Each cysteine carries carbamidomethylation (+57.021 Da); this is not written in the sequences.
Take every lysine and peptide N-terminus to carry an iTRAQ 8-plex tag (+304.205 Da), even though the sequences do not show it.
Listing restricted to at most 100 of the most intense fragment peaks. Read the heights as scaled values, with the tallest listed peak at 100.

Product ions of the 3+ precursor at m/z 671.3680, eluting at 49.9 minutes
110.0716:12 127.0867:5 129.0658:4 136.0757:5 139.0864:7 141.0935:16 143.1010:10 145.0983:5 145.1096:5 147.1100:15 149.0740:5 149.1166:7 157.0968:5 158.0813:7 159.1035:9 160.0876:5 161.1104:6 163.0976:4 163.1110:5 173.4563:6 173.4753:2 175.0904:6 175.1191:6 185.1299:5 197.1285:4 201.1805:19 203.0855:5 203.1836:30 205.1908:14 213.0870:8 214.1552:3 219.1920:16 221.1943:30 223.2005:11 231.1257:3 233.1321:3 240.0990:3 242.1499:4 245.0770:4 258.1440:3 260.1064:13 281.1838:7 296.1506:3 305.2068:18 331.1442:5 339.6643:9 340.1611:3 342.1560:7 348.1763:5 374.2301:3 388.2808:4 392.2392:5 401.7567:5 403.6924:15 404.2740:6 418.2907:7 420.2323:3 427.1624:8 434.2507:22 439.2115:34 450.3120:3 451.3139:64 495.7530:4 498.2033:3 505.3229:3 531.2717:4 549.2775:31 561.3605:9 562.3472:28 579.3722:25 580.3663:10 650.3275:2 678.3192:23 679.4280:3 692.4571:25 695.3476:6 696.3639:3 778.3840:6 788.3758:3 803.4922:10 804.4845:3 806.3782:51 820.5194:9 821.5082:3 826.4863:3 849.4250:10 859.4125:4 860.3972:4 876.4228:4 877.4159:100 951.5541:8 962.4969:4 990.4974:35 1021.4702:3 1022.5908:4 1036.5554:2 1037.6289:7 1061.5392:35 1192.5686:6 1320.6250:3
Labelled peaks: 451.3139 = y(1); 579.3722 = y(2); 692.4571 = y(3); 820.5194 = y(4); 951.5541 = y(5); 1022.5908 = y(6); 434.2507 = b(1); 549.2775 = b(2); 678.3192 = b(3); 806.3782 = b(4); 877.4159 = b(5); 990.4974 = b(6); 1061.5392 = b(7); 1192.5686 = b(8); 1320.6250 = b(9); 561.3605 = y(2)-18; 562.3472 = y(2)-17; 803.4922 = y(4)-17; 531.2717 = b(2)-18; 788.3758 = b(4)-18; 859.4125 = b(5)-18; 860.3972 = b(5)-17; 650.3275 = a(3); 778.3840 = a(4); 849.4250 = a(5); 962.4969 = a(6); 175.0904 = AM-28 internal; 203.0855 = AM internal; 214.1552 = QL-28 internal; 242.1499 = QL internal; 245.0770 = DE internal; 260.1064 = MQ internal
Proposed peptides:
* EDEQALAMQLQK, confident
PTMs: only the fixed ones
Monoisotopic mass: 2011.0869 Da
Mass error: -2.4 ppm
Matched intensity: 52%
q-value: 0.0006
Precursor neutral mass: 2011.082 Da
Cleavage: one end was not made by the enzyme
Order taken from the database: none

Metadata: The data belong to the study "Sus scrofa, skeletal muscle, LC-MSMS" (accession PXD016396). Derived from Sus scrofa domesticus. Conditions of this sample: run type: fraction series; strain: Duroc x Landrace x Large White crossbred; material: longissimus dorsi skeletal muscle; multiplexed diets: control (1.31% lysine), lysine deficiency (0.83% lysine), lysine rescue, pooled reference; fraction: 8. The enzyme used for digestion was trypsin. Spectra were acquired by HCD fragmentation; the instrument was Orbitrap Fusion.